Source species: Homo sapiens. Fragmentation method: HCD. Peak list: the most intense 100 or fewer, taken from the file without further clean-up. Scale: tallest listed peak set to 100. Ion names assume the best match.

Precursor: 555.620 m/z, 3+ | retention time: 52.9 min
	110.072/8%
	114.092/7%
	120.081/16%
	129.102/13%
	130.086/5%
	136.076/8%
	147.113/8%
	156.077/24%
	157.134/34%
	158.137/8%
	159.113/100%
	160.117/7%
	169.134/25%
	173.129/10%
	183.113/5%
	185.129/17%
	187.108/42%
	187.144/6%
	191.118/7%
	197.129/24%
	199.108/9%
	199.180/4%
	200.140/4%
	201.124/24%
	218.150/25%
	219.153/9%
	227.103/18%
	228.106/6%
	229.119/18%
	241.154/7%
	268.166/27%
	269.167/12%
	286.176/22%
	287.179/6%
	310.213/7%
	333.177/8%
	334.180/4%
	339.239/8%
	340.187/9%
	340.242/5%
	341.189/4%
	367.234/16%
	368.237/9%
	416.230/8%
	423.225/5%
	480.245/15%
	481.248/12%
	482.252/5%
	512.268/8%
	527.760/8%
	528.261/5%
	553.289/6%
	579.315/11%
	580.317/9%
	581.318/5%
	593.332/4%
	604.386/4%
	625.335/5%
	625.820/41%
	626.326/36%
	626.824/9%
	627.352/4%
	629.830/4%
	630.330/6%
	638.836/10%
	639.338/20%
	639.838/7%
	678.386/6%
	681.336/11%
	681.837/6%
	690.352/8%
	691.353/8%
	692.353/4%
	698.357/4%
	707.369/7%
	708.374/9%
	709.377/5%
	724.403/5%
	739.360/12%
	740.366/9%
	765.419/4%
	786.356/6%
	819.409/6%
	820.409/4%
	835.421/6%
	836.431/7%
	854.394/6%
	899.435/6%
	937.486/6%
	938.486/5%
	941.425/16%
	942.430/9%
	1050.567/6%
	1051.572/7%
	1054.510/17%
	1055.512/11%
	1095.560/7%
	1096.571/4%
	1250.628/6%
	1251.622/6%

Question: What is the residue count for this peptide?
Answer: 14 residues in total.

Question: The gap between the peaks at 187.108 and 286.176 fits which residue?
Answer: The observed gap, 99.068, agrees with the residue mass of valine (V), 99.068.

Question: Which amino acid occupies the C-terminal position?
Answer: That is histidine (H).

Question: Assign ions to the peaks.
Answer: 156.077 is y1 +H, 416.230 is y3 +FL, 553.289 is y4 +H, 739.360 is y5 +W, 854.394 is y6 +D, 941.425 is y7 +S, 1054.510 is y8 +L, 527.760 is y8(2+), 1250.628 is y10 +PV, 625.820 is y10(2+), 187.108 is b2 +SV, 286.176 is b3 +V, 512.268 is b5 +EP, 681.336 is y11-H2O(2+), 268.166 is b3-H2O, 593.332 is b6-H2O, 159.113 is a2, 169.134 is internal PV-CO, 173.129 is internal LS-CO, 183.113 is internal LS-H2O, 197.129 is internal PV, 199.108 is internal EP-CO, 201.124 is internal LS, 227.103 is internal EP, 229.119 is internal VE, 310.213 is internal PVL, 110.072 is Imm-H, 120.081 is Imm-F, 160.117 is a2 M+1, 228.106 is internal EP M+1, 269.167 is b3-H2O M+1, 287.179 is b3 M+1, 528.261 is y8(2+) M+1, 626.326 is y10(2+) M+1, 626.824 is y10(2+) M+2, 681.837 is y11-H2O(2+) M+1, 740.366 is y5 M+1, 942.430 is y7 M+1, 1055.512 is y8 M+1, 1251.622 is y10 M+1

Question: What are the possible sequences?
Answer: SVVEPVLSDWHFLH, 0.99

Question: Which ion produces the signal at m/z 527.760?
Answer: mz=527.760; ion=y8(2+); description=the last 8 residues (LSDWHFLH), charge 2+

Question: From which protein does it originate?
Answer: tRNA wybutosine-synthesizing protein 4 (LCMT2, O60294), residues 502 to 515.